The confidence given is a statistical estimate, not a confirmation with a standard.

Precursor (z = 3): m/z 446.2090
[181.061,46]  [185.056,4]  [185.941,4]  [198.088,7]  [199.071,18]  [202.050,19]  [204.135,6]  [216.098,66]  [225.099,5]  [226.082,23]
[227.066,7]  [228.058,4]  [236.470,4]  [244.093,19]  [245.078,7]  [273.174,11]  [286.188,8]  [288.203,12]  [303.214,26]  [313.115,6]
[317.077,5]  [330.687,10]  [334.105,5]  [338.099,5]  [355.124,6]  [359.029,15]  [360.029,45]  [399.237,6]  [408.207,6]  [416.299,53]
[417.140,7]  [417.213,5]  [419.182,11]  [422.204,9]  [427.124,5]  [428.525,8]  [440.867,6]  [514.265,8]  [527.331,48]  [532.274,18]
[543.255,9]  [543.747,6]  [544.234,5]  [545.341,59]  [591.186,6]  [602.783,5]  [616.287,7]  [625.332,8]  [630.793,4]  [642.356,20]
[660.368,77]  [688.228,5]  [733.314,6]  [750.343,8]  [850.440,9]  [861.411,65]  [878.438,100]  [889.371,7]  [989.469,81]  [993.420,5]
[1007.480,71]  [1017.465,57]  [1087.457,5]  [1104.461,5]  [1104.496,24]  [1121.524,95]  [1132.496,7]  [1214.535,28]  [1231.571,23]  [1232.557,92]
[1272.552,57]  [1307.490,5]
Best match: SQNEW[Dioxidation]DELRK
Est. probability: 90%
Lower-ranked matches: n/a
PTMs: dioxidation on W5; Elemental formula: C55H85N17O22; Theoretical neutral mass: 1335.6055 Da; Precursor mass error: -0.3 ppm; Matched intensity: 68%; Bonds covered: 7 of 9; From protein: Nucleoporin NUP82 (NUP82, P40368); Location: 676-685; Measured neutral mass: 1335.605 Da
Peak labels: 303.21: y2; 416.30: y3; 545.34: y4; 273.17: y4(2+); 660.37: y5; 330.69: y5(2+); 878.44: y6; 1007.48: y7; 1121.52: y8; 216.10: b2; 286.19: y2-NH3; 527.33: y4-H2O; 642.36: y5-H2O; 861.41: y6-NH3; 989.47: y7-H2O; 1104.50: y8-NH3; 1231.57: y9-H2O; 1232.56: y9-NH3; 616.29: y9-H2O(2+); 198.09: b2-H2O; 199.07: b2-NH3; 313.12: b3-NH3; 226.08: int(NE-H2O); 227.07: int(DE-H2O); 244.09: int(NE); 245.08: int(DE); 334.11: int(W[Dioxidation]D); 399.24: int(ELR); 514.27: int(DELR)

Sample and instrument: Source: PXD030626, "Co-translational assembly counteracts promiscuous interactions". The sample derives from Saccharomyces cerevisiae. The sample: material: affinity pull-down eluate. Digestion protease: trypsin. The data come from Orbitrap Fusion Lumos. Note that fragments of known charge are reported as if singly charged.